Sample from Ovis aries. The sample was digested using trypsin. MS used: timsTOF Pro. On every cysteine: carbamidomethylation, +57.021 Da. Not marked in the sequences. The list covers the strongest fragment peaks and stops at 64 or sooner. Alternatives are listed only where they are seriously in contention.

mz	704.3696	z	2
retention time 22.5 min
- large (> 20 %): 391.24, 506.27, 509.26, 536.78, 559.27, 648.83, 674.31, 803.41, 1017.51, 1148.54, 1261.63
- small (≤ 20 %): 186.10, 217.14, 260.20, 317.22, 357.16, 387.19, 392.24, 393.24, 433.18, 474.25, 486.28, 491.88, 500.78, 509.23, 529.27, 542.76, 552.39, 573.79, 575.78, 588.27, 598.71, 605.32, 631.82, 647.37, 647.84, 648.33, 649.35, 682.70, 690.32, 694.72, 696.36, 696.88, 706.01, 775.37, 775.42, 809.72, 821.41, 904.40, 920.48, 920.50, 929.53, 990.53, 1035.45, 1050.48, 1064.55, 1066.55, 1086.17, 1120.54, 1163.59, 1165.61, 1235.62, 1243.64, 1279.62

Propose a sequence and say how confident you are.
IMVSRSEVDMLK
Confidence: very high
Other candidates: none

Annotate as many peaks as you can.
1148.54: b10+
1017.51: b9+
391.24: y3+
509.26: b9++
506.27: y4+
803.41: b7+
1261.63: b11+
647.84: y11++
1163.59: y10+
821.41: y7+
217.14: a2+
1243.64: b11-H2O+
260.20: y2+
474.25: internal MVSR
573.79: y10-NH3++
1064.55: y9+

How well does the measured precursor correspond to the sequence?
The mass error is -1.1 ppm, as the calculated m/z is 704.3704.